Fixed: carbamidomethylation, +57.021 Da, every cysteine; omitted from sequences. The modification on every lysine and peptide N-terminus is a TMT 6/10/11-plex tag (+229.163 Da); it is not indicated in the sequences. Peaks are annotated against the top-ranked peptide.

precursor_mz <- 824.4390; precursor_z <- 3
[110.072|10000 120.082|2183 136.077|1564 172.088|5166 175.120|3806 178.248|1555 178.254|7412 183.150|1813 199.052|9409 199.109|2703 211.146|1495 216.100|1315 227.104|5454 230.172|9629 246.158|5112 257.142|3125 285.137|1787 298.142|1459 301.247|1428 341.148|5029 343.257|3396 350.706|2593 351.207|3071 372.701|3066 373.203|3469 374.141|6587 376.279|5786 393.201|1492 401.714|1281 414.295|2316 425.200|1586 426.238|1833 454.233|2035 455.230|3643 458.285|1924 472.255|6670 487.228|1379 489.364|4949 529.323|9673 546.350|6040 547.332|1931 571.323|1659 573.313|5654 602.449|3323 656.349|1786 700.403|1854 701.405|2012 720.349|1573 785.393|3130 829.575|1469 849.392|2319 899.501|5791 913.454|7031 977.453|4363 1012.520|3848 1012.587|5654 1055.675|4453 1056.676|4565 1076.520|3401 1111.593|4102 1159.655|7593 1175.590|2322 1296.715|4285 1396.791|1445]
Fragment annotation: [(175.120, "y1"), (246.158, "y2"), (472.255, "y4"), (571.323, "y5"), (899.501, "y8"), (1012.587, "y9"), (1159.655, "y10"), (1296.715, "y11"), (458.285, "b2"), (573.313, "b3"), (720.349, "b4"), (849.392, "b5"), (977.453, "b6"), (1076.520, "b7"), (1175.590, "b8"), (455.230, "y4-NH3"), (656.349, "b4-CH4SO"), (785.393, "b5-CH4SO"), (913.454, "b6-CH4SO"), (1012.520, "b7-CH4SO"), (1111.593, "b8-CH4SO"), (301.247, "a1"), (298.142, "PEA internal"), (110.072, "immonium H"), (120.082, "immonium F"), (230.172, "intact tag")]
Peptide call: VEDM[Oxidation]EQVVHFLSQLVPEAR
Confidence: confident
Theoretical neutral mass: 2470.2729 Da; Precursor error: +9.0 ppm; Intensity explained: 46%; Cleavages seen: 14 of 18; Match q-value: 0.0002; Observed mass: 2470.295 Da; Stretches of unproven order: V1-E2, S12-L14, P16-E17

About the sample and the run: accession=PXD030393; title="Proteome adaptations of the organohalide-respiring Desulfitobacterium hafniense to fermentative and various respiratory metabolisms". In terms of species, the sample is from Desulfitobacterium hafniense DCB-2. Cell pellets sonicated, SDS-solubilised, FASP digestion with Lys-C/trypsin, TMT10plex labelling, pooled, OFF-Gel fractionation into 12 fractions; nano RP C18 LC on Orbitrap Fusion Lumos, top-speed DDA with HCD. enzyme=trypsin. The spectra come from Orbitrap Fusion Lumos, and fragmentation was by HCD.